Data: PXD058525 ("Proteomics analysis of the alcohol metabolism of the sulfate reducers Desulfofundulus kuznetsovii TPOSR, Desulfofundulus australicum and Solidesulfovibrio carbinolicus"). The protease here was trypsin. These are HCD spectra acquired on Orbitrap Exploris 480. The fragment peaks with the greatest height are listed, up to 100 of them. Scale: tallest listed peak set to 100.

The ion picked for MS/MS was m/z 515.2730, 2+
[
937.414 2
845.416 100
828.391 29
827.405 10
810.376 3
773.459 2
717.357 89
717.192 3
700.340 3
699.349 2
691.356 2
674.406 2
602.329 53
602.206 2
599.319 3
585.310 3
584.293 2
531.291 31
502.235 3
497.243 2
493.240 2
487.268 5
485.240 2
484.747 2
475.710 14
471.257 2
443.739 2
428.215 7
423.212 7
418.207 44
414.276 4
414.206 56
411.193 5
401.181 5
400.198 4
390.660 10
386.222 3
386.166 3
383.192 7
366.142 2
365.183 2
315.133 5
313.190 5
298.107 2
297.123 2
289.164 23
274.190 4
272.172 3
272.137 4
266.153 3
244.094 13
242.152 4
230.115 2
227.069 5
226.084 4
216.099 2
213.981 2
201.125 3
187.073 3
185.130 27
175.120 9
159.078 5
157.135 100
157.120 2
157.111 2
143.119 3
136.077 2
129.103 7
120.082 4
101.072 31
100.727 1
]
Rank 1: AIQDAIENR
Est. probability: 0.99
Modified residues: none | Elemental formula: C42H72N14O16 | Precursor mass error: +6.2 ppm | Bonds covered: 7 of 8 | Protein: Uncharacterized protein (C3Y92_03600, A0A4P6HHW1)
Annotation: 101.072 (immonium Q), 157.111 (y1-H2O), 157.135 (a2), 159.078 (internal-DA-CO), 175.120 (y1), 185.130 (b2), 187.073 (internal-DA), 216.099 (internal-QD-CO), 242.152 (internal-IQ), 244.094 (internal-QD), 266.153 (y4^2), 272.137 (y2-NH3), 289.164 (y2), 313.190 (b3), 315.133 (internal-QDA), 400.198 (y3-H2O), 401.181 (y3-NH3), 411.193 (b4-NH3), 414.206 (y7-H2O^2), 418.207 (y3), 423.212 (y7^2), 428.215 (b4), 531.291 (y4), 602.329 (y5), 699.349 (y6-H2O), 717.357 (y6), 827.405 (y7-H2O), 828.391 (y7-NH3), 845.416 (y7)